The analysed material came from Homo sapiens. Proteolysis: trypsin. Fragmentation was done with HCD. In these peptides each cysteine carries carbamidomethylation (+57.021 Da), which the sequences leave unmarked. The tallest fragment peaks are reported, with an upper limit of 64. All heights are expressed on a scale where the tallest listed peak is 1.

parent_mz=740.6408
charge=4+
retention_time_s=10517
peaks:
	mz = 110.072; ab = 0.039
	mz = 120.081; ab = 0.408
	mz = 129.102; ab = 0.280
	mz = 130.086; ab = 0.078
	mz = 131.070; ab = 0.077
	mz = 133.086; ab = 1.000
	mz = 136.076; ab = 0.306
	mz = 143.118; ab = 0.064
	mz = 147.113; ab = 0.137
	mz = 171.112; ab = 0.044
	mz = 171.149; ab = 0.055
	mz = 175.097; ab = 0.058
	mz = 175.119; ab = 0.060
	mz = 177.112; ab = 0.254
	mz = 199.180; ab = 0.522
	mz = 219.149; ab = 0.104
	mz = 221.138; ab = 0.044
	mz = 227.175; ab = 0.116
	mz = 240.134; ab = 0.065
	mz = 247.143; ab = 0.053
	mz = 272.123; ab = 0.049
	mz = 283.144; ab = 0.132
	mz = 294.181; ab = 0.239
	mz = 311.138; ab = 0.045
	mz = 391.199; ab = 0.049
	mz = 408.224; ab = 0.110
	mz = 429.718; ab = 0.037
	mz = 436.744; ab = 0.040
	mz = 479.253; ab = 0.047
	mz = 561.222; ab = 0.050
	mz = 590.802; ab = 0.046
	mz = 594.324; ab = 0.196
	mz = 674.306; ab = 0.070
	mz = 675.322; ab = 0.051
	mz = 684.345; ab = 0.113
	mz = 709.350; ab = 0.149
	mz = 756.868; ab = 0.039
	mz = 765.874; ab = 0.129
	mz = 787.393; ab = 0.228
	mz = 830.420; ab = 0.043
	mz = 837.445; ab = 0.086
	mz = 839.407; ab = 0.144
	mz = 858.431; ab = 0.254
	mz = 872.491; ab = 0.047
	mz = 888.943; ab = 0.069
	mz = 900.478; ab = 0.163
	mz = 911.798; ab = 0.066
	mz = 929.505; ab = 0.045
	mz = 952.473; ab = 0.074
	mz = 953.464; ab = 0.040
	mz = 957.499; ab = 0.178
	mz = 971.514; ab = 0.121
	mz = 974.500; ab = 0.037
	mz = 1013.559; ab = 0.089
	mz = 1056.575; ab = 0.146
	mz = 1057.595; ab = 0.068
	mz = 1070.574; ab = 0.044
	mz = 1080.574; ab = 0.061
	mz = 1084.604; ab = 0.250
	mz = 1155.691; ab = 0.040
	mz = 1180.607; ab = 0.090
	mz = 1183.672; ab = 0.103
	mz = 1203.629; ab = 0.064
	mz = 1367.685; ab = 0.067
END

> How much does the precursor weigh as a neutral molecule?
The value is 2958.534 Da, the product of (m/z − 1.00728) and 4.

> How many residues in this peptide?
It contains 26 residues.

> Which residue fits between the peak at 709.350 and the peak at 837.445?
Observed 128.095, residue mass 128.095, matched to lysine (K).

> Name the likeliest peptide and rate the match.
IISSDRDLLAVVFYGTEKDKN(+0.98)SVNFK
ID confidence: 99%
Also possible: n/a

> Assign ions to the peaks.
ion	m/z
F immonium	120.081
y1-H2O	129.102
y1-NH3	130.086
Y immonium	136.076
int. AV-CO	143.118
y1	147.113
int. AV	171.112
a2	199.180
int. VF-CO	219.149
b2	227.175
int. VF	247.143
int. FY-CO	283.144
y2	294.181
int. FY	311.138
y3-NH3	391.199
y3	408.224
y5	594.324
y12++	684.345
y6	709.350
y13-H2O++	756.868
y13++	765.874
b7	787.393
y7	837.445
y14++	839.407
y15++	888.943
b8	900.478
y24+++	911.798
y8	952.473
b9	1013.559
y9	1080.574
b10	1084.604
b11	1183.672
y12	1367.685

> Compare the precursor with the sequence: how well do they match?
m/z calculated: 740.6407. Resulting error: +0.1 ppm.

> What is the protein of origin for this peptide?
X-ray repair cross-complementing protein 6 (XRCC6, P12956), residues 75 to 100.

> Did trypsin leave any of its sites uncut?
3 in total, after R6, K18 and K20.